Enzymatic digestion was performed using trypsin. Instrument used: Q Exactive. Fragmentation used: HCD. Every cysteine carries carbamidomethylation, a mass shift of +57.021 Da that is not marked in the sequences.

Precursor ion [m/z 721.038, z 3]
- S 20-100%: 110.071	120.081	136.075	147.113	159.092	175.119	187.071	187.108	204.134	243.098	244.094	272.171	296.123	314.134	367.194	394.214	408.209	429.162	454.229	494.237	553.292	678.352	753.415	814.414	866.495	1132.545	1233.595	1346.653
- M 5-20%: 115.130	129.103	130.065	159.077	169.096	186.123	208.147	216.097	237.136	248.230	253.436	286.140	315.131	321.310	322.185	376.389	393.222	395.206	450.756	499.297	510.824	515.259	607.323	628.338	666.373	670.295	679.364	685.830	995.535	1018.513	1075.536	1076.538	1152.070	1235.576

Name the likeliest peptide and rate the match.
ADVHAIAHLTGGGFWENIPR
Estimated confidence: 99%

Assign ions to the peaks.
Imm-H = 110.071 | Imm-F = 120.081 | a2 = 159.077 | Imm-W = 159.092 | y1 = 175.119 | b2 = 187.071 | TGG internal = 216.097 | y2 = 272.171 | b3 = 286.140 | HAI internal = 322.185 | HAIA internal = 393.222 | b8^2+ = 408.209 | ENIP internal = 454.229 | b5 = 494.237 | y4 = 499.297 | b6 = 607.323 | y5 = 628.338 | b7 = 678.352 | y6 = 814.414 | y8 = 1018.513 | y9 = 1075.536 | y9 iso1 = 1076.538 | y10 = 1132.545 | y11 = 1233.595

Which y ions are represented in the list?
y1, y2, y4, y5, y6, y8, y9, y10 and y11.

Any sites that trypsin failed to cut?
None present.

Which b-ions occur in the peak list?
b2, b3, b5, b6, b7 and b8.